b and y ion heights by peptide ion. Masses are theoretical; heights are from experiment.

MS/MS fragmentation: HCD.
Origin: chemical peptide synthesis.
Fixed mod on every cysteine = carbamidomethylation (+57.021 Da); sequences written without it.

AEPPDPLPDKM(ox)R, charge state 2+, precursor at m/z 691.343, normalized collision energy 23
{175.119, 3} y1
{201.087, 13} b2
{298.140, 10} b3
{436.737, 11} y7++
{450.249, 16} y3
{494.250, 3} y8++
{510.219, 20} b5
{542.776, 10} y9++
{591.303, 1000} y10++
{655.824, 6} y11++
{662.329, 15} y5
{720.356, 5} b7
{872.466, 77} y7
{932.436, 2} b9
{987.493, 5} y8
{1084.546, 27} y9
{1181.598, 15} y10
{1207.566, 2} b11

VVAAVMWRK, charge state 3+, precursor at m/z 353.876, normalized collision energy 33
{147.113, 954} y1
{199.144, 94} b2
{310.671, 94} y4++
{360.205, 181} y5++
{395.723, 103} y6++
{489.293, 457} y3
{620.334, 1000} y4
{719.402, 349} y5
{790.439, 368} y6
{861.476, 181} y7

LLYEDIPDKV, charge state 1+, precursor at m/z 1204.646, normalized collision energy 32
{227.175, 163} b2
{246.181, 209} y2
{361.208, 76} y3
{390.239, 106} b3
{458.261, 1000} y4
{519.281, 72} b4
{571.345, 193} y5
{634.308, 505} b5
{686.372, 57} y6
{747.392, 66} b6
{815.415, 33} y7
{844.445, 6} b7
{978.478, 53} y8
{1087.567, 7} b9
{1091.562, 9} y9

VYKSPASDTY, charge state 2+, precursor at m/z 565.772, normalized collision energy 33
{182.081, 1000} y1
{263.139, 209} b2
{283.129, 599} y2
{367.198, 42} b7++
{391.234, 110} b3
{398.156, 17} y3
{424.711, 75} b8++
{475.235, 61} b9++
{478.266, 390} b4
{485.188, 23} y4
{646.356, 99} b6
{653.278, 486} y6
{733.388, 87} b7
{740.310, 200} y7
{848.415, 310} b8
{868.405, 594} y8
{949.463, 119} b9
{1031.468, 265} y9

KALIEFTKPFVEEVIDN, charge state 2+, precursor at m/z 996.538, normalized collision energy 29
{133.061, 68} y1
{200.139, 49} b2
{248.088, 133} y2
{313.223, 118} b3
{361.172, 141} y3
{426.307, 227} b4
{460.240, 38} y4
{555.350, 210} b5
{589.283, 18} y5
{637.879, 23} b11++
{702.400, 250} b12++
{702.419, 250} b6
{718.325, 32} y6
{766.922, 666} b13++
{803.466, 191} b7
{816.456, 1000} b14++
{872.998, 410} b15++
{930.511, 641} b16++
{931.561, 310} b8
{1061.515, 121} y9
{1175.682, 56} b10
{1189.610, 40} y10
{1274.751, 88} b11
{1290.658, 21} y11
{1403.793, 36} b12
{1437.726, 19} y12
{1532.836, 22} b13

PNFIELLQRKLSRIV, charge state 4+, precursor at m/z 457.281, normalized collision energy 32
{212.103, 220} b2
{359.171, 331} b3
{371.580, 73} y9+++
{409.275, 105} y10+++
{436.295, 30} y7++
{452.289, 22} y11+++
{472.255, 168} b4
{474.303, 63} y4
{489.984, 31} y12+++
{500.325, 585} y8++
{539.007, 58} y13+++
{556.867, 1000} y9++
{587.388, 52} y5
{601.298, 149} b5
{613.409, 646} y10++
{677.930, 693} y11++
{714.382, 32} b6
{715.482, 38} y6
{734.472, 312} y12++

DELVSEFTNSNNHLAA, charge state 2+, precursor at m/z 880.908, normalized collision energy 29
{161.092, 17} y2
{245.077, 871} b2
{358.161, 1000} b3
{411.235, 72} y4
{457.229, 191} b4
{525.278, 35} y5
{544.261, 47} b5
{639.321, 42} y6
{673.304, 34} b6
{702.331, 9} y13++
{726.353, 92} y7
{758.873, 13} y14++
{820.372, 25} b7
{840.396, 116} y8
{921.420, 13} b8
{941.444, 202} y9
{1088.512, 209} y10
{1217.555, 92} y11
{1304.587, 329} y12
{1403.655, 44} y13

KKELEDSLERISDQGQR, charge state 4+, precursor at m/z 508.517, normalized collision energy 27
{129.102, 56} b2++
{175.119, 47} y1
{244.632, 30} y4++
{303.178, 36} y2
{314.687, 105} b5++
{360.199, 336} y3
{372.200, 221} b6++
{386.240, 30} b3
{401.214, 67} y10+++
{410.223, 23} b10+++
{415.716, 77} b7++
{430.225, 48} y11+++
{468.567, 34} y12+++
{472.258, 63} b8++
{476.928, 23} b12+++
{480.254, 201} y8++
{488.258, 238} y4
{499.324, 21} b4
{515.270, 81} b13+++
{536.780, 56} b9++
{544.776, 1000} y9++
{557.956, 35} b14+++
{601.318, 722} y10++
{603.284, 61} y5
{628.366, 105} b5
{634.989, 76} y16+++
{644.834, 775} y11++
{671.372, 31} b11++
{690.317, 47} y6
{702.347, 797} y12++
{743.393, 51} b6
{766.869, 43} y13++
{772.402, 143} b13++
{830.425, 48} b7

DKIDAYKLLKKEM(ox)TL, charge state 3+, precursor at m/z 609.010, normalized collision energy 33
{132.102, 419} y1
{233.150, 349} y2
{244.129, 1000} b2
{357.213, 510} b3
{380.185, 52} y3
{383.212, 30} y6++
{439.754, 86} y7++
{472.240, 144} b4
{474.263, 85} b8++
{496.296, 95} y8++
{509.228, 27} y4
{543.277, 131} b5
{560.344, 93} y9++
{637.323, 255} y5
{641.876, 82} y10++
{677.394, 313} y11++
{706.341, 187} b6
{734.908, 705} y12++
{765.417, 365} y6
{791.450, 820} y13++
{796.939, 62} b13++
{834.436, 89} b7
{878.502, 271} y7
{947.520, 56} b8
{991.586, 162} y8
{1119.681, 49} y9

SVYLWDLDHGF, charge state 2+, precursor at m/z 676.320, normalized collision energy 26
{166.086, 71} y1
{187.108, 255} b2
{223.108, 17} y2
{350.171, 503} b3
{360.167, 84} y3
{445.196, 30} y7++
{463.255, 135} b4
{475.194, 58} y4
{501.738, 16} y8++
{583.269, 183} y9++
{588.278, 99} y5
{649.334, 38} b5
{703.305, 299} y6
{764.361, 12} b6
{889.384, 1000} y7
{1002.468, 410} y8
{1165.531, 512} y9

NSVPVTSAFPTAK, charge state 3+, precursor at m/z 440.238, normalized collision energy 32
{147.113, 297} y1
{202.082, 164} b2
{208.629, 237} y4++
{218.150, 133} y2
{282.163, 22} y5++
{301.151, 145} b3
{319.198, 107} y3
{416.250, 1000} y4
{509.782, 101} y10++
{563.319, 212} y5
{634.356, 92} y6
{721.388, 103} y7
{822.436, 304} y8
{921.504, 62} y9
{1018.557, 23} y10

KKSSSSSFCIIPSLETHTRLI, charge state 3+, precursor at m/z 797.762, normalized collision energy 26
{129.102, 175} b2++
{257.197, 88} b2
{500.232, 216} b9++
{502.335, 57} y4
{556.774, 654} b10++
{583.830, 883} y10++
{605.325, 47} b6
{613.316, 560} b11++
{639.394, 58} y5
{640.372, 146} y11++
{705.358, 33} b13++
{740.441, 124} y6
{776.929, 58} y13++
{869.484, 150} y7
{982.568, 47} y8
{999.456, 73} b9
{1024.528, 44} y18++
{1068.044, 43} y19++
{1069.600, 76} y9
{1112.541, 222} b10
{1132.091, 57} y20++
{1166.653, 1000} y10
{1225.625, 210} b11
{1279.737, 72} y11